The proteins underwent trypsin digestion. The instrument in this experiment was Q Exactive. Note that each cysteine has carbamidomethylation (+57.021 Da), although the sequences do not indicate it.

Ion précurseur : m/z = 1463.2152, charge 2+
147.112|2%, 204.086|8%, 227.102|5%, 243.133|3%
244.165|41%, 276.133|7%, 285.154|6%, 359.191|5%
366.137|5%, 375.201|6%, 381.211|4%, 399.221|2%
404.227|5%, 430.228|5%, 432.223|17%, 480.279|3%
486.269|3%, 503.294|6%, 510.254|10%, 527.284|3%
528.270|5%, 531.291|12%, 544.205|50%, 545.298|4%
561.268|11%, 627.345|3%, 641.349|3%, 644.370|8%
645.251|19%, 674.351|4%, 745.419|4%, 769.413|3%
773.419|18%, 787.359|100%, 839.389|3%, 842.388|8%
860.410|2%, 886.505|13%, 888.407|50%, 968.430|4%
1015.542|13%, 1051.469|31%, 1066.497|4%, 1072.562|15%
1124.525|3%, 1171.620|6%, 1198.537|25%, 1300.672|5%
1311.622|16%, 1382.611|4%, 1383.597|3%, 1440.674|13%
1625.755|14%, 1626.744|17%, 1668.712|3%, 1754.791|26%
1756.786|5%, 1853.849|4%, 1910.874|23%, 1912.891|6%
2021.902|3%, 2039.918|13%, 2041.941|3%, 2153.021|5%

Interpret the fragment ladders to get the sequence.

The uncharged mass of the precursor at m/z 1463.2152 (2+) is 2924.416 Da.

y series, C-terminal residue first, counted from water plus a proton (19.018):
y1 147.112: +128.094 = K
y2 244.165: +97.053 = P
y3 359.191: +115.026 = D
y4 430.228: +71.037 = A
y5 561.268: +131.040 = M
y7 787.359: +226.091 = perhaps E + P (order unknown)
y8 888.407: +101.048 = T
y9 1051.469: +163.062 = Y
y10 1198.537: +147.068 = F
y11 1311.622: +113.085 = L/I
y12 1440.674: +129.052 = E
y14 1625.755: +185.081 = perhaps A + N, or G + Q (order unknown)
y15 1754.791: +129.036 = E
y16 1853.849: +99.058 = V
y17 1910.874: +57.025 = G
y18 2039.918: +129.044 = E
y19 2153.021: +113.103 = L/I
Gap between the last y ion and the whole peptide (MH+): 772.40 = residues not identified by this step

The b series goes from the N-terminus, and its starting value is a proton (1.007):
b(n) 375.201: +374.194 = residues not identified by this step
b(n) 432.223: +57.022 = G
b(n) 531.291: +99.068 = V
b(n) 644.370: +113.079 = L/I
b(n) 773.419: +129.049 = E
b(n) 886.505: +113.086 = L/I
b(n) 1015.542: +129.037 = E
b(n) 1072.562: +57.020 = G
b(n) 1171.620: +99.058 = V
b(n) 1300.672: +129.052 = E

What the steps support is (374.194 Da)GVLELEGVE(185.081 Da)ELFYT(226.091 Da)MADPK; they leave the rest open. L stands for leucine or isoleucine, which have the same mass.

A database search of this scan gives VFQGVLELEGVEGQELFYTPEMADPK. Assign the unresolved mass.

The gap of 374.194 is VFQ, calculated 374.195.
The gap of 185.081 is GQ, calculated 185.080.
The gap of 226.091 is PE, calculated 226.095.
Total: 2924.415 Da calculated, 2924.416 Da from the precursor.

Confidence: secure, 99%
Peak identities: 147.112 = y1+ +K | 244.165 = y2+ +P | 359.191 = y3+ +D | 430.228 = y4+ +A | 561.268 = y5+ +M | 787.359 = y7+ +PE | 888.407 = y8+ +T | 1051.469 = y9+ +Y | 1198.537 = y10+ +F | 1311.622 = y11+ +L | 1440.674 = y12+ +E | 1625.755 = y14+ +GQ | 1754.791 = y15+ +E | 1853.849 = y16+ +V | 1910.874 = y17+ +G | 2039.918 = y18+ +E | 2153.021 = y19+ +L | 375.201 = b3+ +VFQ | 432.223 = b4+ +G | 531.291 = b5+ +V | 644.370 = b6+ +L | 773.419 = b7+ +E | 886.505 = b8+ +L | 1015.542 = b9+ +E | 1072.562 = b10+ +G | 1171.620 = b11+ +V | 1300.672 = b12+ +E | 2021.902 = y18-H2O+ | 627.345 = b6-NH3+ | 404.227 = a4+ | 503.294 = a5+ | 745.419 = a7+ | 227.102 = internal-PE | 243.133 = internal-LE | 276.133 = internal-FQ | 285.154 = internal-QGV | 399.221 = internal-GVLE | 544.205 = internal-PEMAD